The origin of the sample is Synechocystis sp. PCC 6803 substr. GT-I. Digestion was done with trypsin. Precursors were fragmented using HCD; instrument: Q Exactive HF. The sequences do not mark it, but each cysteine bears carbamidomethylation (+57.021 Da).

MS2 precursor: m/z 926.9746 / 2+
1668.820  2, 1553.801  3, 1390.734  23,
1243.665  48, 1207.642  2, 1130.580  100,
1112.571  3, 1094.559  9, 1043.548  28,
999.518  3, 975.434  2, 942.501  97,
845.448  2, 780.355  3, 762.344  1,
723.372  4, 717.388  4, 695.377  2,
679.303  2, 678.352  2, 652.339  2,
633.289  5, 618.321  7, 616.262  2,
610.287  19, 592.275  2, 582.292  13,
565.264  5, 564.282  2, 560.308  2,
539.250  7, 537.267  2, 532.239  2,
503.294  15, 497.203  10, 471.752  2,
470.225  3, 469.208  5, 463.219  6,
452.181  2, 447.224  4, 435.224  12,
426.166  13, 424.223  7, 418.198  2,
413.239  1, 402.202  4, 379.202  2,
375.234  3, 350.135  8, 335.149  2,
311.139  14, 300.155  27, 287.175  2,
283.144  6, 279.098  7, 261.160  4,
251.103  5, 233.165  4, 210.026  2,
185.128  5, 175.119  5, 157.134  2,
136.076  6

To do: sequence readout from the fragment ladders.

The precursor sits at m/z 926.9746 with charge 2+, so the neutral mass is 1851.935 Da.

y ladder, read from the C-terminal end, beginning with water plus a proton (19.018):
y1 175.119: +156.101 = R
y3 375.234: +200.115 = tentatively L/I + S, or T + V, order unknown
y4 503.294: +128.060 = Q
y5 618.321: +115.027 = D
y6 717.388: +99.067 = V
y7 845.448: +128.060 = Q
y8 942.501: +97.053 = P
y9 1043.548: +101.047 = T
y10 1130.580: +87.032 = S
y11 1243.665: +113.085 = L/I
y12 1390.734: +147.069 = F
y13 1553.801: +163.067 = Y
y14 1668.820: +115.019 = D
From the end of the y ladder to the whole peptide (MH+): 184.12 = tentatively A + L/I, order unknown

b ions in order from the N-terminus, measured from a proton (1.007):
b2 185.128: +184.121 = tentatively A + L/I, order unknown
b3 300.155: +115.027 = D
b4 463.219: +163.064 = Y
b5 610.287: +147.068 = F
b6 723.372: +113.085 = L/I

Reading, N- to C-terminus: <gap 184.121>DYFLSTPQVDQ<gap 200.115>R (unresolved stretches are given as masses). L = Leu or Ile.

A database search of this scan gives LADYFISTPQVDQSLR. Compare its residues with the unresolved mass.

- LA: calculated 184.121, observed 184.121
- SL: calculated 200.116, observed 200.115
Calculated mass 1851.937 Da; observed 1851.935 Da.

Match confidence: firm
Matched peaks:
136.076,Imm-Y
157.134,a2
175.119,y1
185.128,b2
233.165,internal FI-CO
251.103,internal DY-CO
261.160,internal FI
279.098,internal DY
283.144,internal YF-CO
300.155,b3
311.139,internal YF
350.135,internal ADY
375.234,y3
424.223,internal YFI
426.166,internal DYF
435.224,a4
463.219,b4
471.752,y8 2+
497.203,internal ADYF
503.294,y4
539.250,internal DYFI
582.292,a5
592.275,b5-H2O
610.287,b5
618.321,y5
695.377,a6
717.388,y6
723.372,b6
845.448,y7
942.501,y8
1043.548,y9
1112.571,y10-H2O
1130.580,y10
1243.665,y11
1390.734,y12
1553.801,y13
1668.820,y14